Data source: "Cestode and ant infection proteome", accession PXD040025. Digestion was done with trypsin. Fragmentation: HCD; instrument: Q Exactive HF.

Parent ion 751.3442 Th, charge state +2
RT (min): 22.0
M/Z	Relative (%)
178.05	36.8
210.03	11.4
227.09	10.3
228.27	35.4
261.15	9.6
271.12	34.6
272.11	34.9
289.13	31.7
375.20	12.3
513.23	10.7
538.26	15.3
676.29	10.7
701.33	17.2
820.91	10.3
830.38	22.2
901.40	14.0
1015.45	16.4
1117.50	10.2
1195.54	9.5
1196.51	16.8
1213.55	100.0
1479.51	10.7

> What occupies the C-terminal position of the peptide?
K (lysine).

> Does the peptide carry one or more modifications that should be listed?
Yes. Mods: carbamidomethylation on C1.

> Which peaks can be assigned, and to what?
y3 +GGK 261.15
y4 +N 375.20
y5 +Y 538.26
y6 +Y 701.33
y7 +E 830.38
y8 +A 901.40
y9 +N 1015.45
y11 +PT 1213.55
b2 +C[Carbamidomethyl]K 289.13
y11-H2O 1195.54
y11-NH3 1196.51
b2-H2O 271.12
b2-NH3 272.11
internal PTNAE 513.23
internal PTNAEY 676.29

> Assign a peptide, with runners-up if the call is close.
C[Carbamidomethyl]KPTNAEYYNGGK [0.99]

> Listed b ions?
b2.

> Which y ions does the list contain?
y3, y4, y5, y6, y7, y8, y9 and y11.